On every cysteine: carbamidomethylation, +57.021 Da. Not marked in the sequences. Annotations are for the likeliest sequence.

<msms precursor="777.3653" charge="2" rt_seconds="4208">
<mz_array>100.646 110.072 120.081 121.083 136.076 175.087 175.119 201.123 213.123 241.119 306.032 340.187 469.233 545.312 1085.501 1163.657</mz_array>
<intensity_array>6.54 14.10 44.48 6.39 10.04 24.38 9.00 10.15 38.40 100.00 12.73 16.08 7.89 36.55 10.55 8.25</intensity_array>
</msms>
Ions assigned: 120.081 immonium F, 121.083 immonium F M+1, 136.076 immonium Y, 213.123 a2, 241.119 b2, 340.187 b3, 469.233 b4, 545.312 y5, 1085.501 y9
Possible identities:
- [+26.0157]-VDVEFDYDGPLMK - 40%
Observed mass: 1552.716 Da

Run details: The sample was taken from Homo sapiens. The protein sample was treated with trypsin for digestion. MS used: Q Exactive HF.